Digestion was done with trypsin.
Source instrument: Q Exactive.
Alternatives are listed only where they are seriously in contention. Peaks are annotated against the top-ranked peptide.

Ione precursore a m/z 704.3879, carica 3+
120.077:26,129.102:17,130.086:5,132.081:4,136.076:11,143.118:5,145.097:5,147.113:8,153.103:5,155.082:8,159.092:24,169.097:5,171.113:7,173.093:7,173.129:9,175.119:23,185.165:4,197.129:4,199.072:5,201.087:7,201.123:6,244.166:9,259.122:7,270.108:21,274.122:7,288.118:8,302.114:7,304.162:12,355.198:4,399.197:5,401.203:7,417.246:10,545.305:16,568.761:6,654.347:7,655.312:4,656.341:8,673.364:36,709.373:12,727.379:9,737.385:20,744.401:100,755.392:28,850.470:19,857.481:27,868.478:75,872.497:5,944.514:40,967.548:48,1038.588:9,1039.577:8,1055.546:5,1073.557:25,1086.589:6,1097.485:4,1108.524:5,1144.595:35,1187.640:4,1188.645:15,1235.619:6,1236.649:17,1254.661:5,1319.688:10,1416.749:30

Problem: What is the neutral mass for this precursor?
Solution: Neutral mass = 3 × (m/z − 1.00728) = 2110.142 Da.

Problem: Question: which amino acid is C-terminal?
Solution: Arginine [R].

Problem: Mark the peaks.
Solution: y1 (175.119), y2 (304.162), y3 (417.246), y4 (545.305), y5 (673.364), y6 (744.401), y7 (857.481), y8 (944.514), y9 (1073.557), y10 (1144.595), b3 (355.198), b6 (654.347), b7 (755.392), b8 (868.478), b9 (967.548), b10 (1038.588), b12 (1254.661), y5-NH3 (656.341), y6-NH3 (727.379), y9-H2O (1055.546), b3-H2O++ (169.097), b7-H2O (737.385), b8-H2O (850.470), b12-H2O (1236.649), internal VA-CO (143.118), internal AT-CO (145.097), internal AT-H2O (155.082), internal VA (171.113), internal AT (173.093), internal SI-CO (173.129), internal AE (201.087), internal SI (201.123), internal DAT-H2O (270.108), internal DAT (288.118), internal LDAT (401.203)

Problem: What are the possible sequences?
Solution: KPELDATLVAESIAQQLER
Confidence: almost certain
Close rivals: none found

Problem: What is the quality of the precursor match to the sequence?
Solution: Since the calculated m/z is 704.3829, the error works out to +7.0 ppm.

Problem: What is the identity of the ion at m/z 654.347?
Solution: The peak at m/z 654.347 is assigned to b6, which represents the first 6 residues (KPELDA), charge 1+.

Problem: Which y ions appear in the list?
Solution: y1, y2, y3, y4, y5, y6, y7, y8, y9 and y10.